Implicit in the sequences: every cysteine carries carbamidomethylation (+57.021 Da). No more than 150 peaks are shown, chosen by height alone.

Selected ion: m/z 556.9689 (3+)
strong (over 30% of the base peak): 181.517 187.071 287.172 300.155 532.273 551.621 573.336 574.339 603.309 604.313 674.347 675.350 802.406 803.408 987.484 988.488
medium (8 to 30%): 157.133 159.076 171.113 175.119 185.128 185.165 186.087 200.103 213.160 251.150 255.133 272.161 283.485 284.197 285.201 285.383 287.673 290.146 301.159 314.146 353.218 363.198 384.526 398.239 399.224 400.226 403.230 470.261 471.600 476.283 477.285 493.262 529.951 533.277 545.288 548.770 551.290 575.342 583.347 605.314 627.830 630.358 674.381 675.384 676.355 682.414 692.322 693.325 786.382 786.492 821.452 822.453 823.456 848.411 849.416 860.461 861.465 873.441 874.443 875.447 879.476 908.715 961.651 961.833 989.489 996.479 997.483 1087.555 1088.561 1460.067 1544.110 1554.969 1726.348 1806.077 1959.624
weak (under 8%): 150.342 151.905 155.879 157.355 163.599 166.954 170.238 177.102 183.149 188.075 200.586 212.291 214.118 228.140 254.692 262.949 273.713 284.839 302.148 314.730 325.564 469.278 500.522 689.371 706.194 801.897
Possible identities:
* DALVALVNAQAAELDR | firm
Observed mass: 1667.885 Da
Residues the ladder does not order: D1-A2
Fragment assignments:
175.119  y1 +R
290.146  y2 +D
403.230  y3 +L
532.273  y4 +E
603.309  y5 +A
674.347  y6 +A
802.406  y7 +Q
873.441  y8 +A
987.484  y9 +N
187.071  b2 +DA
300.155  b3 +L
399.224  b4 +V
470.261  b5 +A
583.347  b6 +L
682.414  b7 +V
159.076  a2
272.161  a3
551.290  precursor-NH3³⁺
284.197  int ALV
314.146  int NAQ
398.239  int ALVN
188.075  b2+i
301.159  b3+i
400.226  b4+i
533.277  y4+i
604.313  y5+i
605.314  y5+2i

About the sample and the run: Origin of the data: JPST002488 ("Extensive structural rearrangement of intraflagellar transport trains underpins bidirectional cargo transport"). Sampled organism(s): Chlamydomonas reinhardtii. Conditions of this sample: strain: CC-4422 (dhc1b-3, mt+); genotype: dhc1b-3 temperature-sensitive dynein-2 heavy chain mutant; material: cilia; treatment: 34 °C for 10 hours, in situ DSSO cross-linking; medium: Tris-acetate-phosphate (TAP); extract: DSSO cross-linked peptides, size exclusion chromatography fraction; fraction: SEC C4. Cleaved with trypsin. Acquisition was done on Orbitrap Eclipse.